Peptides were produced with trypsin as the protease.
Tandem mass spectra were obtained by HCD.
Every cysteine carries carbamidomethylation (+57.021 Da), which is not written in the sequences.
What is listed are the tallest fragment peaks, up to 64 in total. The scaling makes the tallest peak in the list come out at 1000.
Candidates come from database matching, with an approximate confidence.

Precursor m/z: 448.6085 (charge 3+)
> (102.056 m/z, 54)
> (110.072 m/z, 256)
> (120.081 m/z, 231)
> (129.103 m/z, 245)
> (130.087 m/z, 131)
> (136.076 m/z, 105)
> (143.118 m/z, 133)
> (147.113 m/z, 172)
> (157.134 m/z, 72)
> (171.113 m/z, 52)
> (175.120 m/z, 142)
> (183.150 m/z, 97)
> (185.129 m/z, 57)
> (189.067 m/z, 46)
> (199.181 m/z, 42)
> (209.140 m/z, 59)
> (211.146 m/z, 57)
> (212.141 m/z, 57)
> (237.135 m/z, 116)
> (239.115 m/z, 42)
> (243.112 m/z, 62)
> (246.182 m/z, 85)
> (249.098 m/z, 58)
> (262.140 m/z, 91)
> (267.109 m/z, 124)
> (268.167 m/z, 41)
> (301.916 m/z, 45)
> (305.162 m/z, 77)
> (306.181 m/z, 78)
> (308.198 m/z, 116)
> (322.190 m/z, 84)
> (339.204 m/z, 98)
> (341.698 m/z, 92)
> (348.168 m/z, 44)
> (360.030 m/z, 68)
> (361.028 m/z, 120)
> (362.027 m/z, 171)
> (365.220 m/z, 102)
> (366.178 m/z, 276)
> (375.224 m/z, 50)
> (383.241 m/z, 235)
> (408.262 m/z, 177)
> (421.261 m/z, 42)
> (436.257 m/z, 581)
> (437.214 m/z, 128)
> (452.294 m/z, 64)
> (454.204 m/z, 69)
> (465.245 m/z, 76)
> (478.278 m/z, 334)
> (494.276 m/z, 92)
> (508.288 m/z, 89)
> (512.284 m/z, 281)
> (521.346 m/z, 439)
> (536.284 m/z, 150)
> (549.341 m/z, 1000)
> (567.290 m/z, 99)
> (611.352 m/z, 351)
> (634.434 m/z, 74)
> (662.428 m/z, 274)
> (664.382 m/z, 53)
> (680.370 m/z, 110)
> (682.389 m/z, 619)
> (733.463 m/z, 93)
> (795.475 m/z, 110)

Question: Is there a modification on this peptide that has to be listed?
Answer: Modifications to report: none.

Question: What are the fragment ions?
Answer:
- y1, 147.11
- y2, 246.18
- y3, 383.24
- y4, 512.28
- y5, 611.35
- y5^2+, 306.18
- y6, 682.39
- y6^2+, 341.70
- y7, 795.48
- b3, 308.20
- b4, 365.22
- b5, 436.26
- b6, 549.34
- b7, 662.43
- b8, 733.46
- y1-H2O, 129.10
- y1-NH3, 130.09
- y4-H2O, 494.28
- y6-H2O, 664.38
- a5, 408.26
- a6, 521.35
- a7, 634.43
- int LG-CO, 143.12
- int AL-CO, 157.13
- int LG, 171.11
- int PL-CO, 183.15
- int AL, 185.13
- int HV-CO, 209.14
- int PL, 211.15
- int HV, 237.14
- int EH-CO, 239.12
- int EH-H2O, 249.10
- int EH, 267.11
- int PLG, 268.17
- int PLGA, 339.20
- int VEH-H2O, 348.17
- int VEH, 366.18
- int AVEH, 437.21
- int VEHV, 465.25
- E immonium, 102.06
- H immonium, 110.07

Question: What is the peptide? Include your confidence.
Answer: PPLGALLAVEHVK
Estimated probability: 0.99
Other contenders: none in contention